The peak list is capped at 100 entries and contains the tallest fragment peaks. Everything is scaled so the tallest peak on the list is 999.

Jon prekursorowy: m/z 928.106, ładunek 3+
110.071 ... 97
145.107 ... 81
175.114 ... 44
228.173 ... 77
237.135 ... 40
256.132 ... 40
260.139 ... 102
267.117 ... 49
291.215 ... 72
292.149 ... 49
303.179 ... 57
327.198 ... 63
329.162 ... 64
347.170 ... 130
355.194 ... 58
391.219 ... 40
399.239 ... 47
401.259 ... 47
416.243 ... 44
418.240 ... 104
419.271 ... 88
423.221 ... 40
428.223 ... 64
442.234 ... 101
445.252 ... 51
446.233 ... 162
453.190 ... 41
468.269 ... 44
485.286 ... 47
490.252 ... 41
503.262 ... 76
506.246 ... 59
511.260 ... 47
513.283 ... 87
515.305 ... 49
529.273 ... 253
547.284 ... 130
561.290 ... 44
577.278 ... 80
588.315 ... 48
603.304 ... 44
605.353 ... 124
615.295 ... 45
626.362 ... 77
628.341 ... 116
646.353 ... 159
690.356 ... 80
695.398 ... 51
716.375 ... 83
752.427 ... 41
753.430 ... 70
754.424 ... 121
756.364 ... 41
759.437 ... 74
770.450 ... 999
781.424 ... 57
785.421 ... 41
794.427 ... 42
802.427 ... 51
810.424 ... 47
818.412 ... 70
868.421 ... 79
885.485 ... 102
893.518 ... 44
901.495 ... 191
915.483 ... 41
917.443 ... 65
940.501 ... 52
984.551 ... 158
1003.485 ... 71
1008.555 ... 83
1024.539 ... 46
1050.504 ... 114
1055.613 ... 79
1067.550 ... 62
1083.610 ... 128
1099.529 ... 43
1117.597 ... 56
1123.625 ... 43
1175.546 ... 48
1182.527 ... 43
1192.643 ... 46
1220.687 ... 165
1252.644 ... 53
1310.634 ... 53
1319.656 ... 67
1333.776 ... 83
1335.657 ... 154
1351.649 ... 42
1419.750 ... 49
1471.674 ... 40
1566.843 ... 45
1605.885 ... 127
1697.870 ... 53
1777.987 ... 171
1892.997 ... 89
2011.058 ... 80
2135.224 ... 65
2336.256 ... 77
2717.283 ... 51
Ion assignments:
ion	m/z
y6	901.495
y10	1335.657
y3	605.353
b6-CH4SO	754.424
y7	1050.504
imm(H)	110.071
y2	419.271
b4-CH4SO	513.283
y4-NH3	716.375
b4	577.278
b5	690.356
b5-CH4SO	626.362
y1	291.215
b6	818.412
b3	506.246
y3++	303.179
b1	292.149
y3-NH3	588.315
b19++	1182.527
b2	391.219
Sequence: (itraq4)-M(ox)VDALQFSEEHGEVC(mmts)PAQWQK(itraq4) (99%)
Formula: C115[13C]6H184N30[15N]2O37S3
Intensity explained: 21%
Protein match: Thioredoxin peroxidase (DN052_02080, A0A2W1KHJ0)
Location: 157-177
Protein's organism: Acidithiobacillus ferrooxidans
Stretches of unproven order: F7-H11, G12-V14, P16-Q18

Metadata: organism=Acidithiobacillus ferrooxidans ATCC 53993. Sample conditions: strain: ATCC 53993; material: cells; itraq mix: control (114), adapted to 100 mM CdSO4 (115), 60 min shock in 75 mM CdSO4 (116). Protein cleavage by trypsin. The mass spectrometer used for acquisition was TripleTOF 5600.